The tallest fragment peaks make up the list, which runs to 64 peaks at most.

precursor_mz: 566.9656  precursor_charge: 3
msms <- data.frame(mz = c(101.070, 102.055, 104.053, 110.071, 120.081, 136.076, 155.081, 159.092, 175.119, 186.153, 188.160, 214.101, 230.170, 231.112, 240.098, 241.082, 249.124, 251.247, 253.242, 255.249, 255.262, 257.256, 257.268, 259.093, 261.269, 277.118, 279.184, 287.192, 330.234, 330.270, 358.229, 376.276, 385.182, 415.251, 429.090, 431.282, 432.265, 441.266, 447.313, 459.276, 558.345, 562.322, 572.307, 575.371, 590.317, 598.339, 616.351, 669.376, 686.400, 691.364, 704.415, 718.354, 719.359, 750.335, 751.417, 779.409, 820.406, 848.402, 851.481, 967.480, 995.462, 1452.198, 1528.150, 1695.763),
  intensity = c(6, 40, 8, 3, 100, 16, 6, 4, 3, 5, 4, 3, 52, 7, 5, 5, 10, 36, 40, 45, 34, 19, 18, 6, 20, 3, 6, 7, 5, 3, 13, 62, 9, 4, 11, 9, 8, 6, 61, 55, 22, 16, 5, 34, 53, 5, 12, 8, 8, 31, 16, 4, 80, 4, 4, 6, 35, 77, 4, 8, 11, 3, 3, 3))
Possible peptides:
1. [+229.1629]-GATMEEFEQAK[+229.1629], probability 99%
Molecular formula: C68[13C]8H121N15[15N]2O24S; Matched intensity: 70%; Bonds covered: 10 of 10; Species: Cyprinodon variegatus; Measured neutral mass: 1697.875 Da; Termini: one end was not made by the enzyme
Identified fragments: 101.070: Q immonium, 102.055: E immonium, 104.053: M immonium, 120.081: F immonium, 230.170: whole tag, 241.082: internal-EE-H2O, 249.124: internal-EF-CO, 259.093: internal-EE, 277.118: internal-EF, 287.192: b1, 330.234: a2, 358.229: b2, 376.276: y1, 431.282: a3, 441.266: b3-H2O, 447.313: y2, 459.276: b3, 558.345: y3-NH3, 562.322: a4, 572.307: b4-H2O, 575.371: y3, 590.317: b4, 686.400: y4-H2O, 691.364: a5, 704.415: y4, 719.359: b5, 820.406: a6, 848.402: b6, 851.481: y5, 967.480: a7, 995.462: b7

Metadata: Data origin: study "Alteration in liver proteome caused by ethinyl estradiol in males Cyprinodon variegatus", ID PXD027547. Source organism: Cyprinodon variegatus. Recorded for this sample: run type: fraction series; material: liver; sex: male; TMT mix: 5 ethinyl estradiol 100 ng/L pools and 5 solvent control (DMSO) pools; time: 7 days exposure. Cleaved with trypsin. Source instrument: LTQ Orbitrap Elite.